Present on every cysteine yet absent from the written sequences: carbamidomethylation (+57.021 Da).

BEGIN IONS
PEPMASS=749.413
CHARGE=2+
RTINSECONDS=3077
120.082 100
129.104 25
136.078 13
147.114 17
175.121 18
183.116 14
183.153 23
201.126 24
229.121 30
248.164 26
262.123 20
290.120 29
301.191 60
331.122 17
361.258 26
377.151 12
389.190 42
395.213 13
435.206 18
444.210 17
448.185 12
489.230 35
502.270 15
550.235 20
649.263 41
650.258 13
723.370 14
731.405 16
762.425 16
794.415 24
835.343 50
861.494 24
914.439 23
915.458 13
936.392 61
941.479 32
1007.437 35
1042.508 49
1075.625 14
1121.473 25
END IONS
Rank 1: SSFTTIVTYHLTK
Match confidence: medium, 75%
Next best: none in contention
Precursor neutral mass: 1496.811 Da
Identified fragments: 120.082 -> immonium F; 248.164 -> y2; 129.104 -> y1-18; 861.494 -> y7; 147.114 -> y1; 762.425 -> y6; 1075.625 -> y9; 136.078 -> immonium Y

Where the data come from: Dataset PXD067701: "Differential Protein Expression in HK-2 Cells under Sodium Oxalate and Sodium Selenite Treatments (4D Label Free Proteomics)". The sample analysed here came from Homo sapiens. Cleavage enzyme: trypsin. Measured on Q Exactive (HCD).